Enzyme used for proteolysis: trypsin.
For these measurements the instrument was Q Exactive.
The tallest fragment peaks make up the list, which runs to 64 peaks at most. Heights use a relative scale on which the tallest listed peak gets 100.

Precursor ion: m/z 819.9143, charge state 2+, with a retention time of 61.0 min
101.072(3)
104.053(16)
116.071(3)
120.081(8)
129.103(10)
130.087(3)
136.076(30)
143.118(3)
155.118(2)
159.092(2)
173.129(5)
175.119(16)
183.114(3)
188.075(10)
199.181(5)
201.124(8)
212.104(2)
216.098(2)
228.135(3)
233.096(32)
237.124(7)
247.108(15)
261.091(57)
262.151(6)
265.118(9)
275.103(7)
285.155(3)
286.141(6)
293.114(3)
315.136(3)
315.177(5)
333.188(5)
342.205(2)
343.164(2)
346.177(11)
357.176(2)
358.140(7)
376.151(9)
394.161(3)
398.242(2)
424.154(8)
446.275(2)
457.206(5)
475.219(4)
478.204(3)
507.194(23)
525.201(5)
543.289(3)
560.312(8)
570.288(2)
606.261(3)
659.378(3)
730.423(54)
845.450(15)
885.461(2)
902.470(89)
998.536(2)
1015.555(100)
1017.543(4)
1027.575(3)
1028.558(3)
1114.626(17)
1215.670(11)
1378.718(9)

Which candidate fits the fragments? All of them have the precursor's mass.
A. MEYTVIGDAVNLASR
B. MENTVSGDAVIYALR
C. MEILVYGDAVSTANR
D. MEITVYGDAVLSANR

Choice A (MEYTVIGDAVNLASR). The matched b and y ions number 16 for A, 3 for B, 3 for C and 9 for D.

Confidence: near certain
Assigned peaks:
1015.555	y10
902.470	y9
261.091	b2
730.423	y7
233.096	a2
136.076	imm. Y
507.194	b4-H2O
1114.626	y11
104.053	imm. M
175.119	y1
247.108	internal-YT-H2O
845.450	y8
1215.670	y12
376.151	internal-EYT-H2O
1378.718	y13
265.118	internal-YT
560.312	y5
424.154	b3
201.124	internal-TV
275.103	internal-EY-H2O
237.124	internal-YT-CO
286.141	internal-IGD
262.151	y2
333.188	y3
315.177	y3-H2O
173.129	internal-TV-CO
525.201	b4
659.378	y6
606.261	b5-H2O
285.155	internal-AVN
293.114	internal-EY
183.114	internal-TV-H2O
394.161	internal-EYT
543.289	y5-NH3
228.135	internal-NL
446.275	y4
998.536	y10-NH3
343.164	internal-GDAV
357.176	internal-IGDA
398.242	internal-AVNL